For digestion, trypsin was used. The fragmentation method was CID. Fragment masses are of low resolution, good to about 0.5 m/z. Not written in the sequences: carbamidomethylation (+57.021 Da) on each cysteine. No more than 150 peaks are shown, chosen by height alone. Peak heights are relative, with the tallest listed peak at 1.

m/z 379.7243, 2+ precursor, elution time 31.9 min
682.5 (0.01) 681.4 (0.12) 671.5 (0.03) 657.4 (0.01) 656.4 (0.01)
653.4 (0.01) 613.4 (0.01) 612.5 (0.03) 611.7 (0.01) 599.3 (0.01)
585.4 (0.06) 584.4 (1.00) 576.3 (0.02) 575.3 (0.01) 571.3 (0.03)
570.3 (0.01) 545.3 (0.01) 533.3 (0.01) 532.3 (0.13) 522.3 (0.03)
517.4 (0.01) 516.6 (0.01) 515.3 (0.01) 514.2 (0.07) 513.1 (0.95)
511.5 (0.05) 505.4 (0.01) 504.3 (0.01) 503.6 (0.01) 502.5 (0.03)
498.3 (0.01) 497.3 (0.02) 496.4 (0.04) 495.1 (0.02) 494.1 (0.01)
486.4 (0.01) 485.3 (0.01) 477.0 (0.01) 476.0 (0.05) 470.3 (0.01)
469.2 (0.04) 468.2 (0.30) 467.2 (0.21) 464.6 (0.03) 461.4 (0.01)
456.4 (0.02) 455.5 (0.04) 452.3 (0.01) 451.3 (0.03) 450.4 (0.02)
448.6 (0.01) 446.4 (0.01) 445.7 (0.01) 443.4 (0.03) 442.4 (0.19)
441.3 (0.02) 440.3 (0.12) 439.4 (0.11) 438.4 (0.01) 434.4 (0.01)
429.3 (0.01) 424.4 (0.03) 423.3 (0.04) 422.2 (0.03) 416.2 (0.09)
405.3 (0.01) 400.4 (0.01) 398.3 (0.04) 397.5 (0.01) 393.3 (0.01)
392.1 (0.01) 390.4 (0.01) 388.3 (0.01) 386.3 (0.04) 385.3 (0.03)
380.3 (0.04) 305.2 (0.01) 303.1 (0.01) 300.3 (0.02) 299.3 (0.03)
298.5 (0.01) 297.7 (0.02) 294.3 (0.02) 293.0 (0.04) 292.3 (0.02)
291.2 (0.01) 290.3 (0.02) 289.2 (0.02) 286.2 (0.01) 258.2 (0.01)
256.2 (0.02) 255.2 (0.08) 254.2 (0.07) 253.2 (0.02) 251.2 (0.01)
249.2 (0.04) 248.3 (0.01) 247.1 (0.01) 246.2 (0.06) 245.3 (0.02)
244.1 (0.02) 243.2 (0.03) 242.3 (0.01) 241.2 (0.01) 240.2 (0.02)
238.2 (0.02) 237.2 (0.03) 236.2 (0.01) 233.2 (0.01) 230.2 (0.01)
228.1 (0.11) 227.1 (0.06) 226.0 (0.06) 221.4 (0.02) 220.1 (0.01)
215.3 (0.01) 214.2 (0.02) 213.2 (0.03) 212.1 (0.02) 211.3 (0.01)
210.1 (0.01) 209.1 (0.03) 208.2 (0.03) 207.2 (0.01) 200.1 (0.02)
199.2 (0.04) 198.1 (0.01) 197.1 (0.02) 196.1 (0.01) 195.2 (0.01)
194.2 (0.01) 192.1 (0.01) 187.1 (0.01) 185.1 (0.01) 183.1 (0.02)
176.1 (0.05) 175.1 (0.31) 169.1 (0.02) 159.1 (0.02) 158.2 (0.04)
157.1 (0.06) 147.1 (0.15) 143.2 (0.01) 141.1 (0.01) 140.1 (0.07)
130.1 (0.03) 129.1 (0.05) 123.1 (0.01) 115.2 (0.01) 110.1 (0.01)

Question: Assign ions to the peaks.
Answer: 129.1 y1-H2O; 147.1 y1 or a2; 157.1 b2-H2O; 175.1 b2; 228.1 b3-H2O or y2-H2O; 416.2 b5; 442.4 y4; 443.4 y4 13C; 513.1 b6; 514.2 b6 13C; 584.4 y6; 585.4 y6 13C; 671.5 y7

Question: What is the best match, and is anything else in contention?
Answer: SSAAVPVK (0.99)

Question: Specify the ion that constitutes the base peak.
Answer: The peak at m/z 584.4 is y6: the last 6 residues (AAVPVK), charge 1+.

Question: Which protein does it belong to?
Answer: Protein BatD (batD, Q6MJI6, Bdellovibrio bacteriovorus), residues 332 to 339.

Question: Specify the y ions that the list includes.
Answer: y4, y6 and y7.

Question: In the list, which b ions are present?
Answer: b2, b5 and b6.